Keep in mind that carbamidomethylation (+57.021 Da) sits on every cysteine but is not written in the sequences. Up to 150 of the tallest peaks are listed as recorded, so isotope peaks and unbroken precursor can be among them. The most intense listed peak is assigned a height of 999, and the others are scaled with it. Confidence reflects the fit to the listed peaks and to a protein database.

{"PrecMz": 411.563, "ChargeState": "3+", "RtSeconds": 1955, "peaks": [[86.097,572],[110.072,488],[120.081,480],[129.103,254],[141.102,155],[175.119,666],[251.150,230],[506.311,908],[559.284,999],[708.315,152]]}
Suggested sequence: HILAAPAPATDR
Confidence: fairly high, 90%
Modifications: none | Molecular formula: C54H89N17O16 | Calculated monoisotopic mass: 1231.6673 Da | Share of listed intensity explained: 79% | Bonds covered: 4 of 11 | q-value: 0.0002 | Neutral mass: 1231.667 Da
Ions assigned: 175.119 is y1 | 559.284 is y5 | 251.150 is b2 | 506.311 is b5 | 86.097 is imm L/I | 110.072 is imm H

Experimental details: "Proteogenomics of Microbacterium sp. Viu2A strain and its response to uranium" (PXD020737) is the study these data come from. Species of origin: Microbacterium sp. Conditions of this sample: strain: Viu2A. Proteins were digested with trypsin. The mass spectrometer was Q Exactive HF.